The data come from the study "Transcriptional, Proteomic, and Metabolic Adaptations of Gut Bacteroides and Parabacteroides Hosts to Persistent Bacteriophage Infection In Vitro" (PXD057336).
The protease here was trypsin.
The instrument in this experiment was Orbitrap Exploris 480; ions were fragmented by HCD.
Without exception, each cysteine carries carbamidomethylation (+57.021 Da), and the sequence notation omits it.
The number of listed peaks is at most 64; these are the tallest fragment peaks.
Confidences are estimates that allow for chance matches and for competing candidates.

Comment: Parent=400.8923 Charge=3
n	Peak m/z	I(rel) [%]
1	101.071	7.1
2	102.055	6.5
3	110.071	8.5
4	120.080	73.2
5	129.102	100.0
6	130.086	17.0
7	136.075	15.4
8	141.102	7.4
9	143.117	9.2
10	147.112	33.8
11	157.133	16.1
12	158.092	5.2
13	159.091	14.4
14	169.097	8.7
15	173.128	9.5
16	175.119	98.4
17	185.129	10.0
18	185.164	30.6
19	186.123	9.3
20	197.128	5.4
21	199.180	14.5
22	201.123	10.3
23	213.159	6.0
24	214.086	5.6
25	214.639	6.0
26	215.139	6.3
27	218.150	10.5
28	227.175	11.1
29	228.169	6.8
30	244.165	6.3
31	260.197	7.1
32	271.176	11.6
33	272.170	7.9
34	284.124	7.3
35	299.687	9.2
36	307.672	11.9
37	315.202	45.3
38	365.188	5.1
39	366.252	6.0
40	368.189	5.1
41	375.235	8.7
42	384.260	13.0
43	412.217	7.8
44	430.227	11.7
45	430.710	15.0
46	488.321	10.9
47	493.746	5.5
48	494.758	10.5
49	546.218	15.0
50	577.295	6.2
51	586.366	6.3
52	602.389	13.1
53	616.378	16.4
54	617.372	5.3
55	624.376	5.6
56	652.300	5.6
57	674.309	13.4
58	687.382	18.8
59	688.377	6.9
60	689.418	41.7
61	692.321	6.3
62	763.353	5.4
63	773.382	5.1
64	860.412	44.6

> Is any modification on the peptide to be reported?
No, none.

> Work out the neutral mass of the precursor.
1199.655 Da, where the mass equals 3 times (m/z − 1.00728).

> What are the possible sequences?
LVKPADFDPAK (99%)

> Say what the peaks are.
120.080 immonium F; 129.102 y1-H2O; 130.086 y1-NH3; 147.112 y1; 185.164 a2; 201.123 y2-NH3; 213.159 b2; 218.150 y2; 284.124 internal PAD; 315.202 y3; 412.217 y4-H2O; 430.227 y4; 430.710 y8++; 494.758 y9++; 546.218 internal PADFD; 577.295 y5; 624.376 b6; 674.309 y6-H2O; 692.321 y6; 763.353 y7; 860.412 y8